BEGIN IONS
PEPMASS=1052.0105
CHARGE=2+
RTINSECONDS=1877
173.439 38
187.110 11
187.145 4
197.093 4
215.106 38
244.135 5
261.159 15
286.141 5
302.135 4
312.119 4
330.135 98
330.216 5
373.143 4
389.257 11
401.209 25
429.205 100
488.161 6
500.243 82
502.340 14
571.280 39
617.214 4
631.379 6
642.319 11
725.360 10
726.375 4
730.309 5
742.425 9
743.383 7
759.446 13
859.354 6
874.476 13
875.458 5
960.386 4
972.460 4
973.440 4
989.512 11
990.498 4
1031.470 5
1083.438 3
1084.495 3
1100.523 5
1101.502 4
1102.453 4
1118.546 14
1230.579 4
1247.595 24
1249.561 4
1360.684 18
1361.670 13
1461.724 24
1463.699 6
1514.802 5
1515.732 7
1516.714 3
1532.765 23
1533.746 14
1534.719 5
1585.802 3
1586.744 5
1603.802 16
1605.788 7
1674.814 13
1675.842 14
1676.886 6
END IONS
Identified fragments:
y2 +NK: 261.16
y3 +K: 389.26
y4 +L: 502.34
y5 +E: 631.38
y6 +Q: 759.45
y7 +D: 874.48
y8 +D: 989.51
y9 +E: 1118.55
y10 +E: 1247.60
y11 +L: 1360.68
y12 +T: 1461.72
y13 +A: 1532.77
y14 +A: 1603.80
b2 +(+27.99)-SV: 215.11
b3 +D: 330.14
b4 +V: 429.21
b5 +A: 500.24
b6 +A: 571.28
b7 +A: 642.32
y2-NH3: 244.14
y6-NH3: 742.43
y13-NH3: 1515.73
y14-H2O: 1585.80
b2-H2O: 197.09
b3-H2O: 312.12
b8-H2O: 725.36
a2: 187.11
a3: 302.14
a4: 401.21
int DVA: 286.14
int DQE: 373.14
Shortlist: {"(+27.99)-SVDVAAATLEEDDQELKNK": 0.90}
Molecular formula: C87H143N23O37
Monoisotopic mass: 2102.0015 Da
Precursor error: +2.3 ppm
Intensity explained: 75%
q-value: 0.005
Measured neutral mass: 2102.006 Da
Order not fixed by the main ion series: S1-V2, N18-K19

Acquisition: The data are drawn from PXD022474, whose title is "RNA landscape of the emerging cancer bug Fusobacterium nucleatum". Organism: Fusobacterium nucleatum subsp. nucleatum ATCC 23726. Sample details: strain: ATCC 23726. The peptides result from digestion with trypsin. Peptides were fragmented with HCD and the spectra were recorded on Orbitrap Fusion.